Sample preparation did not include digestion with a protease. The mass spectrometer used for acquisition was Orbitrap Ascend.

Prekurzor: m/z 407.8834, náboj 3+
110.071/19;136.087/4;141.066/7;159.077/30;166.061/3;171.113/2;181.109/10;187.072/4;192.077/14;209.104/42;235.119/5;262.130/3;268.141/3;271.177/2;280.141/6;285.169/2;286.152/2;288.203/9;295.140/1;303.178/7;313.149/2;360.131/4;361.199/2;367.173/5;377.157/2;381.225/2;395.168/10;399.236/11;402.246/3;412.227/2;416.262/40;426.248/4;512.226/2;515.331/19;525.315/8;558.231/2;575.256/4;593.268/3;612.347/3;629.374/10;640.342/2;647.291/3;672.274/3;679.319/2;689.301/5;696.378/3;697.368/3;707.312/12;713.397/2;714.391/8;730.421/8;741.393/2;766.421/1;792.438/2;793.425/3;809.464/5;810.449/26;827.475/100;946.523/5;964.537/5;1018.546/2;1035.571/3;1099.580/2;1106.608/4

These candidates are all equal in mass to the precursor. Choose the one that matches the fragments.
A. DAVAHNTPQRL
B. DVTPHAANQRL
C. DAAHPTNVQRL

DAAHPTNVQRL (C). Matched b and y ions: 5 for A, 3 for B and 13 for C.

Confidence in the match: very high
Interpreted peaks:
ion	m/z
imm(H)	110.071
a2+	159.077
int AH-CO	181.109
b2+	187.072
int AH	209.104
int HP	235.119
y2-NH3+	271.177
int AAH	280.141
int QR	285.169
y2+	288.203
int PTN-H2O	295.140
int PTN	313.149
a4+	367.173
b4-H2O+	377.157
b4+	395.168
y3-NH3+	399.236
y3+	416.262
y4+	515.331
b6-H2O+	575.256
b6+	593.268
y5-NH3+	612.347
y5+	629.374
a7+	679.319
b7-H2O+	689.301
int PTNVQR	696.378
b7+	707.312
y6-NH3+	713.397
y6+	730.421
y7-H2O+	809.464
y7-NH3+	810.449
y7+	827.475
y8-H2O+	946.523
y8+	964.537
y9-NH3+	1018.546
y9+	1035.571
y10+	1106.608